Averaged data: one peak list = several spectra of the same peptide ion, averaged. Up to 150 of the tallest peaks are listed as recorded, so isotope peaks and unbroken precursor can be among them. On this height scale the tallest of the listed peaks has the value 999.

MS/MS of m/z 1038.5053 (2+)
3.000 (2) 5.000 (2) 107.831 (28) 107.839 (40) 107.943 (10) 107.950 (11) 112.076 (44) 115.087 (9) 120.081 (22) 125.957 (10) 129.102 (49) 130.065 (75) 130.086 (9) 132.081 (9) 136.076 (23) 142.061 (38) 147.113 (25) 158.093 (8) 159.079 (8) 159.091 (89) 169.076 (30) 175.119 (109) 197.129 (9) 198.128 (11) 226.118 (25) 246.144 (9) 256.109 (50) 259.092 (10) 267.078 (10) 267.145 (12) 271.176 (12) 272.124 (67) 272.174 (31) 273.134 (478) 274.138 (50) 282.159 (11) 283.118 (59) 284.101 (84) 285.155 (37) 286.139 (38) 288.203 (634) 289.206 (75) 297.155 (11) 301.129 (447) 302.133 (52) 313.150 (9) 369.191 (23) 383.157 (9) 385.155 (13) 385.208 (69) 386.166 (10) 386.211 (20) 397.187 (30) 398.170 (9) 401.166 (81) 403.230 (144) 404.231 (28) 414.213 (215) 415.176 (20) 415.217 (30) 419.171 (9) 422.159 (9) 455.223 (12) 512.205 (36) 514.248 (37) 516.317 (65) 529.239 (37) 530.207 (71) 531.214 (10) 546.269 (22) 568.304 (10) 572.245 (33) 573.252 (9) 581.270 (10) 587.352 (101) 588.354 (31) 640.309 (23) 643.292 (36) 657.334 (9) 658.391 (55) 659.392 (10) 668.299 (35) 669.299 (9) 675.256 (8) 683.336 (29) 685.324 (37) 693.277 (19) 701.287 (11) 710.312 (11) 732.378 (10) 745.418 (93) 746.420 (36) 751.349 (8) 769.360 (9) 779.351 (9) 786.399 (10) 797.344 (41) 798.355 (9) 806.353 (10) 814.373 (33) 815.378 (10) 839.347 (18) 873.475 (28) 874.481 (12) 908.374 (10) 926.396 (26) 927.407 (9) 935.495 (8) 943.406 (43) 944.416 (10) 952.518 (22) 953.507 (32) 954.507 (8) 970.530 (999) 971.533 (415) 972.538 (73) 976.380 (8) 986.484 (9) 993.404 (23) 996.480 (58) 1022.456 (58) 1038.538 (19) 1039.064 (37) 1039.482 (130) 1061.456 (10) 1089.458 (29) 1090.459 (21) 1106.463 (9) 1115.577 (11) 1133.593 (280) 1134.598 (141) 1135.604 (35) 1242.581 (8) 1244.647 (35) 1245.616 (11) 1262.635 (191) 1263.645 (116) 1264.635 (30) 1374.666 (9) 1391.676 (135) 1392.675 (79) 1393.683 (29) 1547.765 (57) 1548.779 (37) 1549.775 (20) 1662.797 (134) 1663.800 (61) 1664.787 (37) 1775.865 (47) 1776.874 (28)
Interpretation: NWIDK(fo)EEYPQSAAIDLR, secure
Elemental formula: C92H138N24O31; Matched intensity: 83%; Residues the ladder does not order: N1-W2
Peaks accounted for: y1+ (175.119), y2+ (288.203), y3+ (403.230), y4+ (516.317), y5+ (587.352), y6+ (658.391), y7+ (745.418), y8+ (873.475), y9+ (970.530), y10+ (1133.593), y11+ (1262.635), y12+ (1391.676), y13+ (1547.765), y14+ (1662.797), y15+ (1775.865), b2+ (301.129), b3+ (414.213), b4+ (529.239), b5+ (685.324), b6+ (814.373), b7+ (943.406), y1-NH3+ (158.093), y2-NH3+ (271.176), y9-H2O+ (952.518), y9-NH3+ (953.507), y10-H2O+ (1115.577), y11-NH3+ (1245.616), b2-H2O+ (283.118), b2-NH3+ (284.101), b3-NH3+ (397.187), b5-NH3+ (668.299), b6-NH3+ (797.344), b7-NH3+ (926.396), b8-NH3+ (1089.458), a2+ (273.134), a5+ (657.334), int SA (159.079), int PQ (226.118), int EE (259.092), int DK(fo) (272.124), int K(fo)E (286.139), int PQS (313.150), int DK(fo)E-H2O (383.157), int IDK(fo) (385.208), int DK(fo)E (401.166), int K(fo)EE (415.176), int EEY (422.159), int PQSAA (455.223), int IDK(fo)E (514.248), int DK(fo)EE (530.207), int PQSAAI (568.304), immonium Y (136.076), immonium W (159.091), a2+ isotope (274.138), y2+ isotope (289.206), b2+ isotope (302.133), int IDK(fo) isotope (386.211), y3+ isotope (404.231), b3+ isotope (415.217), int DK(fo)EE isotope (531.214), y5+ isotope (588.354), y6+ isotope (659.392), b5-NH3+ isotope (669.299), y7+ isotope (746.420), b6-NH3+ isotope (798.355), b6+ isotope (815.378), y8+ isotope (874.481), b7-NH3+ isotope (927.407), b7+ isotope (944.416), y9-NH3+ isotope (954.507), y9+ isotope (971.533), y9+ 2nd isotope (972.538), b8-NH3+ isotope (1090.459), y10+ isotope (1134.598), y10+ 2nd isotope (1135.604), y11+ isotope (1263.645), y11+ 2nd isotope (1264.635), y12+ isotope (1392.675), y12+ 2nd isotope (1393.683), y13+ isotope (1548.779), y13+ 2nd isotope (1549.775), y14+ isotope (1663.800), y14+ 2nd isotope (1664.787), y15+ isotope (1776.874)

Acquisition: Species: Escherichia coli. Fragmentation mode: HCD.